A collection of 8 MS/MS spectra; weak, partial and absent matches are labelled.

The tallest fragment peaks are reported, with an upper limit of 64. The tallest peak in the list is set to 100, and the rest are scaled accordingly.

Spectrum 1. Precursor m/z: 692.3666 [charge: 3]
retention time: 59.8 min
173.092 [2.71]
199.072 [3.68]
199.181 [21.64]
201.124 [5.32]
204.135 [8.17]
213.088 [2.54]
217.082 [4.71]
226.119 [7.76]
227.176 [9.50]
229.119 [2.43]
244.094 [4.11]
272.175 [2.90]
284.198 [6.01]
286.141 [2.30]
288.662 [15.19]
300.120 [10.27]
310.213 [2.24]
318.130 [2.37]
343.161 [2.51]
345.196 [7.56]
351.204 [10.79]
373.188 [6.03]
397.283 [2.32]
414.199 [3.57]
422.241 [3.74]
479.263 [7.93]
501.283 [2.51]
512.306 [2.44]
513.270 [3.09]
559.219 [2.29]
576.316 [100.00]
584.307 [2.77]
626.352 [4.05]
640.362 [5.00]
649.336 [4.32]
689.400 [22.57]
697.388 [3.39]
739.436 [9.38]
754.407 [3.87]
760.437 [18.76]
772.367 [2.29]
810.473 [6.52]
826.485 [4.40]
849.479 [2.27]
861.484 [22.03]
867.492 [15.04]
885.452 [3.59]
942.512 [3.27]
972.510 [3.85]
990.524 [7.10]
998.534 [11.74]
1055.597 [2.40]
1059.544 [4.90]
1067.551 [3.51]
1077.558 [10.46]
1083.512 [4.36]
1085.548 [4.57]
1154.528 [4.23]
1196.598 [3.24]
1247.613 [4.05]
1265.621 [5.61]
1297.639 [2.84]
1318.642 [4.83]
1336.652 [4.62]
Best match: no confident match

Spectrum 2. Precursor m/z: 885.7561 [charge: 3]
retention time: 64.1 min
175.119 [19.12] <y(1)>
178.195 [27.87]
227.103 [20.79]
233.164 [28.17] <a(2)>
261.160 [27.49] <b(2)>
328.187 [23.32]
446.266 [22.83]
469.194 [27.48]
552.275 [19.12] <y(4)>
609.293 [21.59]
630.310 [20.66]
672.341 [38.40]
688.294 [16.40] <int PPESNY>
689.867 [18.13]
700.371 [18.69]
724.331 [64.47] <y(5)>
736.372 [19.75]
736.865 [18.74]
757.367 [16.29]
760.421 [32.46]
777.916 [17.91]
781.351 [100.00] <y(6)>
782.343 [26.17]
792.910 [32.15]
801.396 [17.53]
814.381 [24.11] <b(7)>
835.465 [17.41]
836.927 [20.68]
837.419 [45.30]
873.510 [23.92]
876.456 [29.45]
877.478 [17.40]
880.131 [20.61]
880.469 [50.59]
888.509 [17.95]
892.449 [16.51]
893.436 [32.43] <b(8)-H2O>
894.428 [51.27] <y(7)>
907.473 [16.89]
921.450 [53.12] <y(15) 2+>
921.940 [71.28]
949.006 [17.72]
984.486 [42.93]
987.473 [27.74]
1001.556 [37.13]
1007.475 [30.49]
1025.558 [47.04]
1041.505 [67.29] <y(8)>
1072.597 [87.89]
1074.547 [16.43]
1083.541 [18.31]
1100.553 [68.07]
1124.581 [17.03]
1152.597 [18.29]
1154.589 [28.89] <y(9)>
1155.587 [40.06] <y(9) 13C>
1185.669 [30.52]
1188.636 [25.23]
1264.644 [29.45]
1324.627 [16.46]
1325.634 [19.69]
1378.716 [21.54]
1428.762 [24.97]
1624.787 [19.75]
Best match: LFEYGGFPPESNYLFLGD(cam)YVDR (speculative, 25%); LFEYGGFPPESNYLFLGDYVD(cam)R (speculative, 15%); something unlisted (tentative, 60%)
Positional isomers that this scan does not fully resolve.

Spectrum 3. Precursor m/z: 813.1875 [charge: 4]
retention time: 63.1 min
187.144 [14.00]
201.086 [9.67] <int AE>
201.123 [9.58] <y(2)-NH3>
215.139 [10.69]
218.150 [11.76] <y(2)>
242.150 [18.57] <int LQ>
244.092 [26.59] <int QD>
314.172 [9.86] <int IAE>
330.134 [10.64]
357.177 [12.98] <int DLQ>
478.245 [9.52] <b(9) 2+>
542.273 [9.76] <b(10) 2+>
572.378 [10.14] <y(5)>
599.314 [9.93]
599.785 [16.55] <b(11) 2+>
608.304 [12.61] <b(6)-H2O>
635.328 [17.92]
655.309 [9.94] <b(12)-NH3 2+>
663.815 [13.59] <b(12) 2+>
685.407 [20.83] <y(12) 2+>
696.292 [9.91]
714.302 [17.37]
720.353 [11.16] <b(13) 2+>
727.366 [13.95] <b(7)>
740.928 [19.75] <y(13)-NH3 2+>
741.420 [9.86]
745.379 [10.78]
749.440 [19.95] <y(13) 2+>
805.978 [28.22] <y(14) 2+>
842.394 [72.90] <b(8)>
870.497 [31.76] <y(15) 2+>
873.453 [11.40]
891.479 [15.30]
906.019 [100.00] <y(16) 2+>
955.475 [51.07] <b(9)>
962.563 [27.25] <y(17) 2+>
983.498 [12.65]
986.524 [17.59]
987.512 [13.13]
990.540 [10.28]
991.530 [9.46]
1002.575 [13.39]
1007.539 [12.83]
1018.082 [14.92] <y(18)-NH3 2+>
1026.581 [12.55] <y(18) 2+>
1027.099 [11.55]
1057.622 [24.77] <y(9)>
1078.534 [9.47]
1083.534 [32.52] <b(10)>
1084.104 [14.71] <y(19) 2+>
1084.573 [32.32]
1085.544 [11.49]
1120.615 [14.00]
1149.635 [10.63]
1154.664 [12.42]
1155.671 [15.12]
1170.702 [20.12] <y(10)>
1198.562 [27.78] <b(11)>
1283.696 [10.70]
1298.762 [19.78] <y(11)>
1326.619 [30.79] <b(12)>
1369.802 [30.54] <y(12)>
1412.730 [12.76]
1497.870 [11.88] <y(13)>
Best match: KLDGE(-h2o)TTDLQDQIAELQAQIDELKLQLAK (speculative, 30%); KLDGET(-h2o)TDLQDQIAELQAQIDELKLQLAK (speculative, 30%); KLDGETTD(-h2o)LQDQIAELQAQIDELKLQLAK (speculative, 10%); KLD(-h2o)GETTDLQDQIAELQAQIDELKLQLAK (speculative, 10%); something unlisted (speculative, 20%)
Positional isomers that this scan does not fully resolve.

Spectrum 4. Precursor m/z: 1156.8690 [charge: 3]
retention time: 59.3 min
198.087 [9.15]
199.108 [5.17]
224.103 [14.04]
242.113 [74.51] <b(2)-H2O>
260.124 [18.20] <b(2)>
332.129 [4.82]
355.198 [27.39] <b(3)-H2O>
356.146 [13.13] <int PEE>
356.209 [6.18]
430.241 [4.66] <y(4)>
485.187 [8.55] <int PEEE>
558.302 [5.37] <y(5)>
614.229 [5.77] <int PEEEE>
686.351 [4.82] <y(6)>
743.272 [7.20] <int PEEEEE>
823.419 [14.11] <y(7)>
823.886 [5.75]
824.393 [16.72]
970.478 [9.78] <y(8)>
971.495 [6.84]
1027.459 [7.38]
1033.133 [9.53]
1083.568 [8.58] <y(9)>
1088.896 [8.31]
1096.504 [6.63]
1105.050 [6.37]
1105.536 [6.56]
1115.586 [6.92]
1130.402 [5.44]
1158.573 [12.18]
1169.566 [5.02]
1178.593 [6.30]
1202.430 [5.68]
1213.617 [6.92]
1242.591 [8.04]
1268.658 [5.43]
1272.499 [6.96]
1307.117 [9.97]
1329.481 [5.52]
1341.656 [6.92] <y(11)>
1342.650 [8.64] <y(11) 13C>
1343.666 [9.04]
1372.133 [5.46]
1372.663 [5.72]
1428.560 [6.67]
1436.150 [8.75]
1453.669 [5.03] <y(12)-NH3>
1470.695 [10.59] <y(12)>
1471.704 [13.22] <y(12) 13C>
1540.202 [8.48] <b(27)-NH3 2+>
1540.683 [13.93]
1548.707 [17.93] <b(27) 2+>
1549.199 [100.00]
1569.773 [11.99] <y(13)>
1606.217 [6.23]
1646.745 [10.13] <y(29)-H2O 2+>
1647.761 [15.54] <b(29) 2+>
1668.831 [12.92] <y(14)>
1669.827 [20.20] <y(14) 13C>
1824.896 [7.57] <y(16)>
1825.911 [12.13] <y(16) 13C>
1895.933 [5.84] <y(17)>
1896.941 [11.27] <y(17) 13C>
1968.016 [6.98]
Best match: (cam)-TTIPEEEEEEEEAAGVVVEEELFHQQGTPR (fair, 70%); something unlisted (speculative, 30%)

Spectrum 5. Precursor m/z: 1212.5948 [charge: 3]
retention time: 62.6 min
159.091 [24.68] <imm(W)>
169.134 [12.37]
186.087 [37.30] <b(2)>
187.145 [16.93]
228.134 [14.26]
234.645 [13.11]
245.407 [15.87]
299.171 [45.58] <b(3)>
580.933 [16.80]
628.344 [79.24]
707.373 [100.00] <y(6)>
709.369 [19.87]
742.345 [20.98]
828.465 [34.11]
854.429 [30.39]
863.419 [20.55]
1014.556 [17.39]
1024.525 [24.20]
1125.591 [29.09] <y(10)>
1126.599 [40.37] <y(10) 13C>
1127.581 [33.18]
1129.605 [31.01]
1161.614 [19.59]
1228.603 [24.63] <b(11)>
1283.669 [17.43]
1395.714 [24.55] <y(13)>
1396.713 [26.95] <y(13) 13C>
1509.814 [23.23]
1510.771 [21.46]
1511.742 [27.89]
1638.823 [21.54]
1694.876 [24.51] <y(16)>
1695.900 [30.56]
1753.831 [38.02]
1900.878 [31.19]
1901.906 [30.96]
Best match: GQLINVMNKDDPDWWQGEINGVTGLFPSNYVK via the M+1 peak (fair, 80%); GQLINVMNKDDPDWWQGEIN(deam)GVTGLFPSNYVK (speculative, 5%)
Deamidation and a 13C precursor both add about 1 Da.

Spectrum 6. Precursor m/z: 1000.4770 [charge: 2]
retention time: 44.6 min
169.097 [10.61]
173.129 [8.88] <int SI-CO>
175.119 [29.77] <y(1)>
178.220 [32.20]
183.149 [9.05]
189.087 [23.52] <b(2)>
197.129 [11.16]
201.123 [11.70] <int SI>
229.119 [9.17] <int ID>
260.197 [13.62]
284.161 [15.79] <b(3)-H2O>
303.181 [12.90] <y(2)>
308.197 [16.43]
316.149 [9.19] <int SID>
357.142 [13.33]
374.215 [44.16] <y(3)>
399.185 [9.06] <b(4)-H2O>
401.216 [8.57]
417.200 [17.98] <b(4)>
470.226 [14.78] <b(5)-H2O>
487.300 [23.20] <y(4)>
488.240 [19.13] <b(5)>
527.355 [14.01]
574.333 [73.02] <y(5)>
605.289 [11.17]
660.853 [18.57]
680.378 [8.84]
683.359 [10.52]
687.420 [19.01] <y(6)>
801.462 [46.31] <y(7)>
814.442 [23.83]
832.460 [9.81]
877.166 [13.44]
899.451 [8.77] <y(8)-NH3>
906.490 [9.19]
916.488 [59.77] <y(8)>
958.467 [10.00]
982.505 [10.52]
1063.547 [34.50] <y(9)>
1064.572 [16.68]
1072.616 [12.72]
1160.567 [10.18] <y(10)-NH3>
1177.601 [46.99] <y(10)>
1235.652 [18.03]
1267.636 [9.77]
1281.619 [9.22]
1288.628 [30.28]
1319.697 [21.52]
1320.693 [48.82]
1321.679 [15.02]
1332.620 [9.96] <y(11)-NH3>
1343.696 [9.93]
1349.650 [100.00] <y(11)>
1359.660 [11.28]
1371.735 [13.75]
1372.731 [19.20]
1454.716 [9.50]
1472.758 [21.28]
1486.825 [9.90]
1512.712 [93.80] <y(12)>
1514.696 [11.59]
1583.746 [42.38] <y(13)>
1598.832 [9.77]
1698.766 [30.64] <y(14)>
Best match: TSIDAYD(cam)NFDNISLAQR (good, 90%)
Formula: C85H130N24O32 | Monoisotopic mass: 1998.9283 Da

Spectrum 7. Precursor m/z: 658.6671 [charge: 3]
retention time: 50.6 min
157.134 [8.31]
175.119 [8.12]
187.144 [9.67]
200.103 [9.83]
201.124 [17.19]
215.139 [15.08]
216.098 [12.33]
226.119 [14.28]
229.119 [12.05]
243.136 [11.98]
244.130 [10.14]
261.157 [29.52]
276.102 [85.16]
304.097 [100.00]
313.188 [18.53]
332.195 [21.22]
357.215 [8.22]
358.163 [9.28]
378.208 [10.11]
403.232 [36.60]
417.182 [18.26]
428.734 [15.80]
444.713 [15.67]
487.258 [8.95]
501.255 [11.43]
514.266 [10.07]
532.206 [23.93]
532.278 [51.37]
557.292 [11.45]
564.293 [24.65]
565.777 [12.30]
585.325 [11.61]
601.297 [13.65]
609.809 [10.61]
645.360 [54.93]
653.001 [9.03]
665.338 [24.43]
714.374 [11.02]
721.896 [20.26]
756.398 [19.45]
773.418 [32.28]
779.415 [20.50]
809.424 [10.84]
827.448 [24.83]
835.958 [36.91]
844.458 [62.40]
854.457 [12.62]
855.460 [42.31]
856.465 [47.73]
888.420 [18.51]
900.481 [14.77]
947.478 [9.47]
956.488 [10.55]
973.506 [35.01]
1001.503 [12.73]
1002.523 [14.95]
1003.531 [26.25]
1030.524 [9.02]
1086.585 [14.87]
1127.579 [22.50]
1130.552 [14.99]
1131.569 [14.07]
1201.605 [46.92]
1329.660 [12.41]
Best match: no peptide assigned

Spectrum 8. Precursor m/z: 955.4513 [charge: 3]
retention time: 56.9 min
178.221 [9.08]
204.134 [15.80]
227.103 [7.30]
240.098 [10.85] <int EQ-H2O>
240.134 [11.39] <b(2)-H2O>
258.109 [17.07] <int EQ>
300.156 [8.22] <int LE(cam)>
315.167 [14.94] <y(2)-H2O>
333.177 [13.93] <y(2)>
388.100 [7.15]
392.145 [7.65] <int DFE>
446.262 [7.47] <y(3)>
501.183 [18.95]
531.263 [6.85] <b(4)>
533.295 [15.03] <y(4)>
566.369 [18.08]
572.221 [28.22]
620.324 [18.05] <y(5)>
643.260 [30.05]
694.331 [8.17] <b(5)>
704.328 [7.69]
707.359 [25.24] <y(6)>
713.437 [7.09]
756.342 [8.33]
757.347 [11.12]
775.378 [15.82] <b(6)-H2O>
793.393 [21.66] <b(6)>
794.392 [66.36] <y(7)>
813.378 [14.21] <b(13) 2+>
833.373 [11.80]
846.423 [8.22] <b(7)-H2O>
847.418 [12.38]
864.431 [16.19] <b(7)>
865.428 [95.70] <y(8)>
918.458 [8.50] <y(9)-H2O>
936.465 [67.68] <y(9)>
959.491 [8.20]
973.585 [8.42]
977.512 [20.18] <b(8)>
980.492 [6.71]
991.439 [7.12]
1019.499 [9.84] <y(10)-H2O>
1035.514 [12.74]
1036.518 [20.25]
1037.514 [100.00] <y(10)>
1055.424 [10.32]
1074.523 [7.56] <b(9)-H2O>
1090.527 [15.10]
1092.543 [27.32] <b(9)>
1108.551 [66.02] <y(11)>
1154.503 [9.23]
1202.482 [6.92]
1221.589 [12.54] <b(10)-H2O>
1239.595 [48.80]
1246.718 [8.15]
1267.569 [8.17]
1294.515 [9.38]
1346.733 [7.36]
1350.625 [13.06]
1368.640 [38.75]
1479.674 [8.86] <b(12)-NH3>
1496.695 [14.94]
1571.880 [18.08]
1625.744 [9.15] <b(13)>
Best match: EKLC(cam)YVALDFEQEMATAASSSSLE(cam)K (tentative, 40%); EKLC(cam)YVALDFEQEMATAASSSSLEK(cam) (speculative, 30%); something unlisted (speculative, 30%)
Positional isomers that this scan does not fully resolve.

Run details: The sample was taken from Homo sapiens. Flag immunoprecipitation-mass spectrometry was used to find proteins that interact with CDK4, seeking deubiquitinases that control CDK4 stability. HEK-293T cells were transfected with Flag-tagged CDK4 or an empty Flag vector and the anti-Flag pull-downs were compared. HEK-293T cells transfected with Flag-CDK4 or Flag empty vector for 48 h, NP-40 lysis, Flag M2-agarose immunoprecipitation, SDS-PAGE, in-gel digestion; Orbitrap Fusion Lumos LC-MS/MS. Enzymatic digestion was performed using trypsin. For these measurements the instrument was Orbitrap Fusion Lumos and fragmentation was done by HCD.